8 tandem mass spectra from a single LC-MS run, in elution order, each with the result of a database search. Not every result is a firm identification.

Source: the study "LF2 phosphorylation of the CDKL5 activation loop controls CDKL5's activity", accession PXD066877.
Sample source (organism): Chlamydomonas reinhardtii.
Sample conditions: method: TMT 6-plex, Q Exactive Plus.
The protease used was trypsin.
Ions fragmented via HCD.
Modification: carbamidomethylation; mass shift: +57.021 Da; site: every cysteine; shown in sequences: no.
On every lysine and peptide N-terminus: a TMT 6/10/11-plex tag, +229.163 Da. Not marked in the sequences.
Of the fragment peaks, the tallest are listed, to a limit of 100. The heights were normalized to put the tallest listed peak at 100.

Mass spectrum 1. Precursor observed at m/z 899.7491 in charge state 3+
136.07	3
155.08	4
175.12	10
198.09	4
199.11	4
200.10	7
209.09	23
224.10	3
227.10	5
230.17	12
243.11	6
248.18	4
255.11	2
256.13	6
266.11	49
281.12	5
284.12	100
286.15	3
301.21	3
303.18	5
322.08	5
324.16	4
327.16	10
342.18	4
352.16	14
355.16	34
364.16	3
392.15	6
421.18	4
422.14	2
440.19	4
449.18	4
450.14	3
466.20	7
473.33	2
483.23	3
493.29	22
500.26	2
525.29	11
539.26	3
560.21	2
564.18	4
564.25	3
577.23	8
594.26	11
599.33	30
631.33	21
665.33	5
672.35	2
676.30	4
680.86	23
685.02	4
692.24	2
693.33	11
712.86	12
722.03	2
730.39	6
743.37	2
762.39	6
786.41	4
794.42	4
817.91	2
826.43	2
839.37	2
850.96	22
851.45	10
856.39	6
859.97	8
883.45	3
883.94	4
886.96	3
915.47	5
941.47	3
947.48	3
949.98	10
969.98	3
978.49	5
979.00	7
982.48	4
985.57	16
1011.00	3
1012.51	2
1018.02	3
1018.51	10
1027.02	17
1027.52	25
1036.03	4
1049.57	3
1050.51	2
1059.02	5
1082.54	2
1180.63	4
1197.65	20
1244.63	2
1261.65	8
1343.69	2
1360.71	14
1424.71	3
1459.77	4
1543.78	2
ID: unknown

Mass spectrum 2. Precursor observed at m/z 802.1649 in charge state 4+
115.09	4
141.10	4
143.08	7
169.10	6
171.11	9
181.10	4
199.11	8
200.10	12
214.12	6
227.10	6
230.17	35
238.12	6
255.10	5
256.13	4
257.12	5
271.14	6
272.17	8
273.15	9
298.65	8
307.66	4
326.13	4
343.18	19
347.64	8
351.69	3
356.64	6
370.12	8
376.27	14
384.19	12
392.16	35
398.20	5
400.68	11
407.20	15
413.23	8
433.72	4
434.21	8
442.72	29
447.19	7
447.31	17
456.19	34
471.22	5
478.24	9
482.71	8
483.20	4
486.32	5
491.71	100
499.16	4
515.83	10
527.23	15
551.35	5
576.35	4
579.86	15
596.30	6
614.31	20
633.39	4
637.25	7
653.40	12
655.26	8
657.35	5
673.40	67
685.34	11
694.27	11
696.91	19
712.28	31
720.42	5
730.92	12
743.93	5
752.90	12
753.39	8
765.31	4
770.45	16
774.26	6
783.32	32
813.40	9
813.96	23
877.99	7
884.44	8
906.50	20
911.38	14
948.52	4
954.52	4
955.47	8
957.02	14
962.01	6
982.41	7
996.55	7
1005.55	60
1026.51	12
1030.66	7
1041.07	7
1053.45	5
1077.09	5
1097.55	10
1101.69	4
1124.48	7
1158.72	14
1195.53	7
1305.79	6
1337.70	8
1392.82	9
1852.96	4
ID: GGS[+79.9663]GSGAQAAAAPTGQSFSFGAKPEAK selected as M+1
Match confidence: confident, 99%
Modifications: phosphorylation on S3; Matched intensity: 61%; Protein: Uncharacterized protein (CHLRE_12g484900v5, A0A2K3D1R4); Order taken from the database: G1-S5
Assignments: y1+ at 376.27, y2+ at 447.31, y3+ at 576.35, y4+ at 673.40, y5+ at 1030.66, y5++ at 515.83, y6+ at 1101.69, y6++ at 551.35, y7+ at 1158.72, y7++ at 579.86, y8+ at 1305.79, y8++ at 653.40, y9+ at 1392.82, y9++ at 696.91, y10++ at 770.45, y11++ at 813.96, y12++ at 877.99, y13++ at 906.50, y14++ at 957.02, y15++ at 1005.55, y16++ at 1041.07, b5+ at 655.26, b6+ at 712.28, b7+ at 783.32, b8+ at 911.38, b9+ at 982.41, b10+ at 1053.45, b11+ at 1124.48, b12+ at 1195.53, y14-NH3++ at 948.52, y15-H2O++ at 996.55, b3-H3PO4+ at 413.23, b5-H2O+ at 637.25, b6-H3PO4+ at 614.31, b6-H2O+ at 694.27, b7-H3PO4+ at 685.34, b7-H2O+ at 765.31, b8-H3PO4+ at 813.40, b9-H3PO4+ at 884.44, b10-H3PO4+ at 955.47, b11-H3PO4+ at 1026.51, b12-H3PO4+ at 1097.55, int. AA-CO at 115.09, int. AP-CO at 141.10, int. AA at 143.08, int. AP at 169.10, int. PT-CO at 171.11, int. PT-H2O at 181.10, int. PT at 199.11, int. AQ at 200.10, int. AAA at 214.12, int. PE at 227.10, int. PTG-H2O at 238.12, int. PTG at 256.13, int. GAQ at 257.12, int. AQA at 271.14, int. PTGQ at 384.19, int. PTGQS at 471.22, int. GAK at 486.32, int. FGAK at 633.39, intact tag at 230.17

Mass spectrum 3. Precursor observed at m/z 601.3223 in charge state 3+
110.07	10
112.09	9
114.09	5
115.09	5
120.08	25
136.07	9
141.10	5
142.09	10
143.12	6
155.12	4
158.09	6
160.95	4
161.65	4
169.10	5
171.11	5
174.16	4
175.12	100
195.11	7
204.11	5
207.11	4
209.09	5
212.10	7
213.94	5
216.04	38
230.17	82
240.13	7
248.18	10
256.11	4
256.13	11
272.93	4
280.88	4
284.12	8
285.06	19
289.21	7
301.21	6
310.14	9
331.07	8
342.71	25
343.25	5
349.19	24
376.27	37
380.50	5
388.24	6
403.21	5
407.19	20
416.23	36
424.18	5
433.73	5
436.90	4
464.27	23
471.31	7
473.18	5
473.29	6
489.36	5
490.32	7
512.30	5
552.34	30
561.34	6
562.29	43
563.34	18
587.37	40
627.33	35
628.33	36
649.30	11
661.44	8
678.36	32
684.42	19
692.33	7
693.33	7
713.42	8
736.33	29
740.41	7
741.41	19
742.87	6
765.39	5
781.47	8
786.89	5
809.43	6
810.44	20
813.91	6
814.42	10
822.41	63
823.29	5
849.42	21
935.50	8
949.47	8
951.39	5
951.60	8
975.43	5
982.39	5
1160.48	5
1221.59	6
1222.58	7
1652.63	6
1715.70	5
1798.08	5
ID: SFVDSGILSGRYDR selected as M+1
Match confidence: confident, 99%
Modifications: only the fixed ones; Matched intensity: 41%; Order taken from the database: L8-D13
Assignments: y1+ at 175.12, y7++ at 433.73, y10++ at 562.29, y13++ at 742.87, b2+ at 464.27, b3+ at 563.34, b4+ at 678.36, b5+ at 765.39, b6+ at 822.41, b7+ at 935.50, b13++ at 813.91, y1-NH3+ at 158.09, y5-NH3+ at 649.30, y6-NH3+ at 736.33, y7-NH3+ at 849.42, y11-NH3+ at 1221.59, a1+ at 289.21, immonium R-NH3 at 112.09, immonium F at 120.08, immonium Y at 136.07, intact tag at 230.17, b13++ iso1 at 814.42, y11-NH3+ iso1 at 1222.58

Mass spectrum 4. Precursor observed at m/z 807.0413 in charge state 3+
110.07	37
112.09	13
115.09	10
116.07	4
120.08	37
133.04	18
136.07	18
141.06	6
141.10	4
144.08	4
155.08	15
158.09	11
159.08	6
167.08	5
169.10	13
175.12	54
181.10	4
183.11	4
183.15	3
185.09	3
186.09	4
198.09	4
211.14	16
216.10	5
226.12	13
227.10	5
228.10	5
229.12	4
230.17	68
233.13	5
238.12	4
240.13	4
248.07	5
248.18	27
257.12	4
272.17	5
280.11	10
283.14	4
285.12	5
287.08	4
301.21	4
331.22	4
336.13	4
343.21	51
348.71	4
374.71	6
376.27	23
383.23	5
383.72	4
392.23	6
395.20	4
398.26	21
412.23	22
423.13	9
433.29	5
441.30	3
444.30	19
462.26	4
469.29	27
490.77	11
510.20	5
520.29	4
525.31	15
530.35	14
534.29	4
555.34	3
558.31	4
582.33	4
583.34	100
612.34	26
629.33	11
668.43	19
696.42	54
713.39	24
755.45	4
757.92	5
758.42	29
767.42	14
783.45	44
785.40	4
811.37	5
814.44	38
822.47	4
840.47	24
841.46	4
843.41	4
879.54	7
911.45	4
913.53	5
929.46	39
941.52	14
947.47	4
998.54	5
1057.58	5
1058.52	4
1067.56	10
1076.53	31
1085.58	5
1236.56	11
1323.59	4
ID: PAANLSGTGSCFDTTSLS[+79.9663]PAR
Match confidence: confident, 99%
Modifications: phosphorylation on S18; Matched intensity: 67%; Protein: Parkin-co-regulated gene product (PACRG, B1B601); Termini: one end was not made by the enzyme; Order taken from the database: P1-A2, C11-T14, T15-L17, P19-A20
Assignments: y1+ at 175.12, y3+ at 343.21, y4+ at 510.20, y7+ at 811.37, b2+ at 398.26, b3+ at 469.29, b4+ at 583.34, b5+ at 696.42, b6+ at 783.45, b7+ at 840.47, b8+ at 941.52, b9+ at 998.54, b10+ at 1085.58, y1-NH3+ at 158.09, y4-H3PO4+ at 412.23, y5-H3PO4+ at 525.31, y6-H3PO4+ at 612.34, y7-H3PO4+ at 713.39, y8-H3PO4+ at 814.44, y9-H3PO4+ at 929.46, y10-H3PO4+ at 1076.53, y11-H3PO4+ at 1236.56, y12-H3PO4+ at 1323.59, b7-H2O+ at 822.47, b10-H2O+ at 1067.56, a3+ at 441.30, a4+ at 555.34, a5+ at 668.43, a6+ at 755.45, a8+ at 913.53, a10+ at 1057.58, int. GT-H2O at 141.06, int. PA-CO at 141.10, int. GT at 159.08, int. PA at 169.10, int. AN at 186.09, int. GTG-H2O at 198.09, int. GTG at 216.10, int. SC at 248.07, int. AAN at 257.12, int. CFD at 423.13, immonium R-NH3 at 112.09, immonium F at 120.08, immonium C(cam) at 133.04, intact tag at 230.17

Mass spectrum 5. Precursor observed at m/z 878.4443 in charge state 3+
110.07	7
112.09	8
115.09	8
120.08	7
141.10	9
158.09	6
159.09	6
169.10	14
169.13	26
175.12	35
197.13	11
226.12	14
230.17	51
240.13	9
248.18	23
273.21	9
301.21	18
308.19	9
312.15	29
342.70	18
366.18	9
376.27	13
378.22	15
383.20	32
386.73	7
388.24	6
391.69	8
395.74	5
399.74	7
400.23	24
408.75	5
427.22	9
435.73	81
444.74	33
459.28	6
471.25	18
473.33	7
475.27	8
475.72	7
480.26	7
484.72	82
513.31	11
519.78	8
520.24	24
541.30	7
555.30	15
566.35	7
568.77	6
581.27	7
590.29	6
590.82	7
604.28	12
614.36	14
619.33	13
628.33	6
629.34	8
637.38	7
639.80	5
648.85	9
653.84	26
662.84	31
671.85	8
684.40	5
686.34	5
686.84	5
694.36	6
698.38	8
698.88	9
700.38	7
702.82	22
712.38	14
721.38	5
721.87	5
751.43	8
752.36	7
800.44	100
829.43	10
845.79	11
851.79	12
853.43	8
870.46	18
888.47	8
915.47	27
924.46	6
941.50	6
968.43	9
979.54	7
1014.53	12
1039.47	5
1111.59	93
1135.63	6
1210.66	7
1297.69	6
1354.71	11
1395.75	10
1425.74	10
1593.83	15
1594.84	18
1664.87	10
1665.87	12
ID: ASARS[+79.9663]ADAPAAGSVPVDWTLPQR selected as M+1
Match confidence: confident, 99%
Modifications: phosphorylation on S5; Matched intensity: 74%; Protein: Trichohyalin-plectin-homology domain-containing protein (CHLRE_14g629200v5, A8IUX7); Order taken from the database: A6-D7, P21-Q22
Assignments: y1+ at 175.12, y3+ at 400.23, y4+ at 513.31, y5+ at 614.36, y6+ at 800.44, y7+ at 915.47, y8+ at 1014.53, y9+ at 1111.59, y10+ at 1210.66, y11+ at 1297.69, y12+ at 1354.71, y13+ at 1425.74, y15+ at 1593.83, y16+ at 1664.87, b1+ at 301.21, b2+ at 388.24, b3+ at 459.28, b4++ at 308.19, b5++ at 391.69, b7+ at 968.43, b7++ at 484.72, b8+ at 1039.47, b8++ at 520.24, b9++ at 568.77, b10++ at 604.28, b11++ at 639.80, y1-NH3+ at 158.09, y3-NH3+ at 383.20, b5-H3PO4+ at 684.40, b5-H3PO4++ at 342.70, b6-H3PO4++ at 378.22, b7-H3PO4+ at 870.46, b7-H3PO4++ at 435.73, b7-H2O++ at 475.72, b8-H3PO4+ at 941.50, b8-H3PO4++ at 471.25, b9-H3PO4++ at 519.78, b10-H3PO4++ at 555.30, b11-H3PO4++ at 590.82, b12-H3PO4++ at 619.33, b13-H3PO4++ at 662.84, b13-H2O++ at 702.82, b14-H3PO4++ at 712.38, b14-H2O++ at 752.36, a1+ at 273.21, int. AP-CO at 141.10, int. AP at 169.10, int. VP-CO at 169.13, int. VP at 197.13, int. PQ at 226.12, int. APA at 240.13, int. PVD at 312.15, immonium R-NH3 at 112.09, immonium W at 159.09, intact tag at 230.17, y15+ iso1 at 1594.84, y16+ iso1 at 1665.87

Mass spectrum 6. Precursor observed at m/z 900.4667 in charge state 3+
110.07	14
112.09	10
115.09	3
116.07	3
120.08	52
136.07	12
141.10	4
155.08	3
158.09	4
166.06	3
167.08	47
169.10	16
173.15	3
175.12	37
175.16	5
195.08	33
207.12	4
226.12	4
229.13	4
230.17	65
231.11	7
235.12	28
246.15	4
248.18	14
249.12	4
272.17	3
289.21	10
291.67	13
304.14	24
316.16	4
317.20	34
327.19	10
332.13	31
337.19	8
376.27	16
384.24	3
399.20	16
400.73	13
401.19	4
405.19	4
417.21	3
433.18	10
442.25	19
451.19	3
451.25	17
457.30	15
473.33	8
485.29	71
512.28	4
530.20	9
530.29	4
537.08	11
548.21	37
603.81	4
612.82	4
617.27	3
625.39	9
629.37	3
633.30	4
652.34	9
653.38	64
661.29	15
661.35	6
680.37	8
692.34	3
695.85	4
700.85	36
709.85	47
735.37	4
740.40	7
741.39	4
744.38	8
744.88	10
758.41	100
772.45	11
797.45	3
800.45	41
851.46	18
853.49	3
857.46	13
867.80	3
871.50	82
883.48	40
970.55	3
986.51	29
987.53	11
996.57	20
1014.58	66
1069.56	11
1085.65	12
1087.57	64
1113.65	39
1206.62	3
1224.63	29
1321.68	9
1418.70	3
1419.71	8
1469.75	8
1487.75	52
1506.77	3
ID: SPAPAFTLVPS[+79.9663]PHTDLPQSSLAR selected as M+1
Match confidence: confident, 99%
Modifications: phosphorylation on S11; Matched intensity: 65%; Protein: Uncharacterized protein (CHLRE_01g018750v5, A0A2K3E5X0); Order taken from the database: P2-A3, P4-A5, T7-L8, P10-S11, T14-D15, P17-L21
Assignments: y1+ at 175.12, y2+ at 246.15, y7+ at 758.41, y8+ at 871.50, y10+ at 1087.57, y11+ at 1224.63, y11++ at 612.82, y12+ at 1321.68, y12++ at 661.35, b1+ at 317.20, b3+ at 485.29, b5+ at 653.38, b6+ at 800.45, b8+ at 1014.58, b9+ at 1113.65, y1-NH3+ at 158.09, y2-NH3+ at 229.13, y7-H2O+ at 740.40, y7-NH3+ at 741.39, y8-H2O+ at 853.49, y10-H2O+ at 1069.56, y11-H2O+ at 1206.62, y11-H2O++ at 603.81, y12-H2O++ at 652.34, y13-H3PO4++ at 695.85, y14-H3PO4+ at 1487.75, y14-H3PO4++ at 744.38, b7-H2O+ at 883.48, b8-H2O+ at 996.57, a1+ at 289.21, a3+ at 457.30, a5+ at 625.39, a6+ at 772.45, a9+ at 1085.65, int. PA-CO at 141.10, int. PA at 169.10, int. PH-CO at 207.12, int. PQ at 226.12, int. FT-H2O at 231.11, int. PH at 235.12, int. FT at 249.12, int. PAF at 316.16, int. PAPA at 337.19, int. PAFT at 417.21, int. PHTD at 451.19, int. PAFTL at 530.29, immonium H at 110.07, immonium R-NH3 at 112.09, immonium F at 120.08, intact tag at 230.17, y14-H3PO4++ iso1 at 744.88

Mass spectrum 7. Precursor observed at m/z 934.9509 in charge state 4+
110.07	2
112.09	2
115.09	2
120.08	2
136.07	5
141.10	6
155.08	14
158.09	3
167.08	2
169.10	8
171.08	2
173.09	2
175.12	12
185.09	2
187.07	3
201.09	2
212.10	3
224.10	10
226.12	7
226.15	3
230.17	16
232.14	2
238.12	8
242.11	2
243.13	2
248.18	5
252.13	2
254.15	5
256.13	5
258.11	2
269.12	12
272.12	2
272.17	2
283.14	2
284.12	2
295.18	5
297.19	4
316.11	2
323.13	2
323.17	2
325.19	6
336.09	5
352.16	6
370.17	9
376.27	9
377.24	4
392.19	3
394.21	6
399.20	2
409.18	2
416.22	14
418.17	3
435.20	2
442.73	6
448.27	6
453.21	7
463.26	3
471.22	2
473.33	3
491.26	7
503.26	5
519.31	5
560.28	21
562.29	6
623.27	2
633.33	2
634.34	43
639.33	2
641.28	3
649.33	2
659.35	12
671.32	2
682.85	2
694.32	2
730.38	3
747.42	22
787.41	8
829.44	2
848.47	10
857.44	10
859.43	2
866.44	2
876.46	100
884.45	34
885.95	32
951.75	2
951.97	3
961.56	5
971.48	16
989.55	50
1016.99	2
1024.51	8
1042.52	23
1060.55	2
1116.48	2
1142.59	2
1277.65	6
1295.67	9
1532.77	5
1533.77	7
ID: FAADLEIPGNTTSTAGEEAPAS[+79.9663]PGVASPGAVGSPSGR selected as M+2
Match confidence: fairly confident, 95%
Modifications: phosphorylation on S22; Matched intensity: 79%; Protein: C-type lectin domain-containing protein (CHLRE_06g309951v5, A0A2K3DRP3); Order taken from the database: P8-S22, P23-V25, P34-S35
Assignments: y1+ at 175.12, y2+ at 232.14, y4+ at 416.22, y5+ at 503.26, y5++ at 252.13, y6+ at 560.28, y7+ at 659.35, y8+ at 730.38, y9+ at 787.41, y9++ at 394.21, y10+ at 884.45, y10++ at 442.73, y11+ at 971.48, y12+ at 1042.52, y15+ at 1295.67, b1+ at 377.24, b2+ at 448.27, b3+ at 519.31, b4+ at 634.34, b5+ at 747.42, b6+ at 876.46, b7+ at 989.55, y1-NH3+ at 158.09, y4-NH3+ at 399.20, y10-H2O+ at 866.44, y12-H2O+ at 1024.51, y13-H2O++ at 562.29, y15-H2O+ at 1277.65, y15-H2O++ at 639.33, y16-H3PO4++ at 682.85, y18-H3PO4+ at 1532.77, a6+ at 848.47, a7+ at 961.56, int. AP-CO at 141.10, int. PG at 155.08, int. SP-H2O at 167.08, int. AP at 169.10, int. TA at 173.09, int. SP at 185.09, int. AD at 187.07, int. EA at 201.09, int. SPG-H2O at 224.10, int. PGA at 226.12, int. ASP-H2O at 238.12, int. SPG at 242.11, int. LE at 243.13, int. PGV at 254.15, int. ASP at 256.13, int. AAD at 258.11, int. PGN at 269.12, int. SPS at 272.12, int. GEE at 316.11, int. PGVA at 325.19, int. PAS[+79.9663] at 336.09, int. PGNT at 370.17, int. PGNTT at 471.22, immonium R-NH3 at 112.09, immonium F at 120.08, intact tag at 230.17, y18-H3PO4+ iso1 at 1533.77

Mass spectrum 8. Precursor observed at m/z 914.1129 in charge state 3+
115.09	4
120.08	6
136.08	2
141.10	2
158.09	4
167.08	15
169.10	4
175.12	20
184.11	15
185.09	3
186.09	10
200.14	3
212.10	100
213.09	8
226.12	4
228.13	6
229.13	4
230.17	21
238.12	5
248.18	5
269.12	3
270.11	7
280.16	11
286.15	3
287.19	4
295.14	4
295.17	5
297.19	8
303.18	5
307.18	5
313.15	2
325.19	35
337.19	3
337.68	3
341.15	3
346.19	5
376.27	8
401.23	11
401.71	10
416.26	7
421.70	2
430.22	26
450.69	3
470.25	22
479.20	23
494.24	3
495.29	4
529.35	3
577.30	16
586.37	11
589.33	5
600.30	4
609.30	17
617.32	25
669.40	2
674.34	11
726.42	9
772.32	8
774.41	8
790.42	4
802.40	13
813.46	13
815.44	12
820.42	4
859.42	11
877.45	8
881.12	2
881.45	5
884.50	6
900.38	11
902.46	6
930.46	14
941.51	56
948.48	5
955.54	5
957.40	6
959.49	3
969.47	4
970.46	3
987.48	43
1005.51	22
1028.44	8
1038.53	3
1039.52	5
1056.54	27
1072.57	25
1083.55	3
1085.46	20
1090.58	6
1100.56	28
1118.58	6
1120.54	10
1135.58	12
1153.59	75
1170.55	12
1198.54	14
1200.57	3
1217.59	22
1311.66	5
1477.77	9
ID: GNS[+79.9663]FGQGAGLPNLPN[+0.9840]GASGM[+15.9949]GLLQR selected as M+1
Match confidence: fairly confident, 90%
Modifications: phosphorylation on S3, deamidation on N15 and oxidation on M20; Matched intensity: 63%; Protein: non-specific serine/threonine protein kinase (CHLRE_16g661100v5, A0A2K3CTL5); Order taken from the database: S3-G5, P11-L13, G16-A17, G19-M20
Assignments: y1+ at 175.12, y2+ at 303.18, y3+ at 416.26, y4+ at 529.35, y5+ at 586.37, y7+ at 790.42, y8+ at 877.45, y10+ at 1005.51, y11+ at 1120.54, y12+ at 1217.59, y12++ at 609.30, b1+ at 287.19, b2+ at 401.23, b5+ at 772.32, b6+ at 900.38, b7+ at 957.40, b8+ at 1028.44, b9+ at 1085.46, b10+ at 1198.54, y1-NH3+ at 158.09, y2-NH3+ at 286.15, y6-CH4SO+ at 669.40, y7-CH4SO+ at 726.42, y8-CH4SO+ at 813.46, y9-CH4SO+ at 884.50, y10-CH4SO+ at 941.51, y11-CH4SO+ at 1056.54, y12-CH4SO+ at 1153.59, y12-NH3+ at 1200.57, y12-CH4SO++ at 577.30, y12-H2O++ at 600.30, y15-CH4SO+ at 1477.77, b3-H3PO4+ at 470.25, b4-H3PO4+ at 617.32, b5-H3PO4+ at 674.34, b6-H3PO4+ at 802.40, b7-H3PO4+ at 859.42, b8-H3PO4+ at 930.46, b9-H3PO4+ at 987.48, b10-H3PO4+ at 1100.56, b12-H3PO4+ at 1311.66, a10+ at 1170.55, precursor-H3PO4+++ at 881.12, int. GAG at 186.09, int. PN[+0.9840]G at 270.11, int. LPN at 325.19, int. PN[+0.9840]GA at 341.15, immonium F at 120.08, intact tag at 230.17, precursor-H3PO4+++ iso1 at 881.45